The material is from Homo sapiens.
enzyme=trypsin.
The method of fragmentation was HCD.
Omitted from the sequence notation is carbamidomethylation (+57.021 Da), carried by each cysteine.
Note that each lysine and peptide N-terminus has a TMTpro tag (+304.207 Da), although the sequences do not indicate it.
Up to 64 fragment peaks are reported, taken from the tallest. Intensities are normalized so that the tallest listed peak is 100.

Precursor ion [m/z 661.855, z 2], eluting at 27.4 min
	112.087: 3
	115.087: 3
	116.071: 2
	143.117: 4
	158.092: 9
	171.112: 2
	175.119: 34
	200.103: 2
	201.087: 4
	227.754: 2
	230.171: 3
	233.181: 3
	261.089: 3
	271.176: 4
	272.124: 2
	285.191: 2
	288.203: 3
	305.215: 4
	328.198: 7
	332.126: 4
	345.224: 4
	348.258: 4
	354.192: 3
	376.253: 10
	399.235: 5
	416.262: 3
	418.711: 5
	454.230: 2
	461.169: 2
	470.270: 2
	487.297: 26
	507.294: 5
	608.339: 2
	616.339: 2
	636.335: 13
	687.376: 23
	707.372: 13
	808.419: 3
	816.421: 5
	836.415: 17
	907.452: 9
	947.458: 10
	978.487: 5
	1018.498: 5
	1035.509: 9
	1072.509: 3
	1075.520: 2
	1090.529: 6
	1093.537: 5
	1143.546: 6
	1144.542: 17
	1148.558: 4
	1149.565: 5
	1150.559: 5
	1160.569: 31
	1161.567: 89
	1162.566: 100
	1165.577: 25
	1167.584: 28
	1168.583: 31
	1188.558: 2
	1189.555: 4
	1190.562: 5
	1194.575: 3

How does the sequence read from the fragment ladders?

A precursor at m/z 661.855 with charge 2+ means a neutral mass of 1321.695 Da.

The y-ion series, read from the C-terminus, with a start of 19.018 (water plus a proton):
y1 175.119: +156.101 = R
y2 288.203: +113.084 = L/I
y3 345.224: +57.021 = G
y4 416.262: +71.038 = A
y5 487.297: +71.035 = A
y6 616.339: +129.042 = E
y7 687.376: +71.037 = A
y8 816.421: +129.045 = E
y9 947.458: +131.037 = M
The gap from the last y ion to the whole peptide (MH+) is 375.24, which corresponds to A with the terminal +304.21

Stepping through the b ions from the N-terminus, beginning from a proton (1.007):
b1 376.253: +375.246 = A with the terminal +304.21
b2 507.294: +131.041 = M
b3 636.335: +129.041 = E
b4 707.372: +71.037 = A
b5 836.415: +129.043 = E
b6 907.452: +71.037 = A
b7 978.487: +71.035 = A
b8 1035.509: +57.022 = G
Subtract the last b ion from the whole peptide (MH+, less water): 269.18 = perhaps L/I + R (order unknown)

The peptide assignment is AMEAEAAGLR, for which the calculated mass is 1321.698 Da. Note that the steps do not separate L from I.

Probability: 0.99
Fragment annotation: 112.09 (R-NH3 immonium); 158.09 (y1-NH3+); 175.12 (y1+); 200.10 (int(AAG)); 271.18 (y2-NH3+); 272.12 (int(AEA)); 288.20 (y2+); 305.22 (cleaved tag); 328.20 (y3-NH3+); 332.13 (int(MEA)); 345.22 (y3+); 348.26 (a1+); 376.25 (b1+); 399.24 (y4-NH3+); 416.26 (y4+); 461.17 (int(MEAE)); 470.27 (y5-NH3+); 487.30 (y5+); 507.29 (b2+); 608.34 (a3+); 616.34 (y6+); 636.34 (b3+); 687.38 (y7+); 707.37 (b4+); 808.42 (a5+); 816.42 (y8+); 836.42 (b5+); 907.45 (b6+); 947.46 (y9+); 978.49 (b7+); 1035.51 (b8+)